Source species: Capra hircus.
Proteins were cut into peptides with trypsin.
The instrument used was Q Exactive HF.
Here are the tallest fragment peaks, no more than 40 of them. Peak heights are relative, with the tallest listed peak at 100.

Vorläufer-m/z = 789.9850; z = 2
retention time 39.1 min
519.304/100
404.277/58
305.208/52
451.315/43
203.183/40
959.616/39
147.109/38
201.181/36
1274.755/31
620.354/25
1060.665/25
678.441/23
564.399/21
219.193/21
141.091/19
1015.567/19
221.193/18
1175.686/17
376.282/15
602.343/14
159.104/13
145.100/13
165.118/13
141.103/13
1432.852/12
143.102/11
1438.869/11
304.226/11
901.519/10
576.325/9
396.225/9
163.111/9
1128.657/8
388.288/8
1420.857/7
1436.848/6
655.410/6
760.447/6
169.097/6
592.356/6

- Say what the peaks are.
  y1 (451.32), y2 (564.40), y3 (678.44), y6 (959.62), y7 (1060.67), y8 (1175.69), b1 (404.28), b2 (519.30), b3 (620.35), b6 (901.52), b7 (1015.57), b8 (1128.66), b3-H2O (602.34), a1 (376.28), a3 (592.36), internal PA-CO (141.10), internal PA (169.10), tag ion (305.21)

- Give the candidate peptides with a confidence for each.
  [iTRAQ8plex]-VDTPALNLK[iTRAQ8plex]
P(correct): 99%
Could also be: none close

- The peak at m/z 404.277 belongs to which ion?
  The signal at m/z 404.277 corresponds to b1, namely the first residue (V), charge 1+.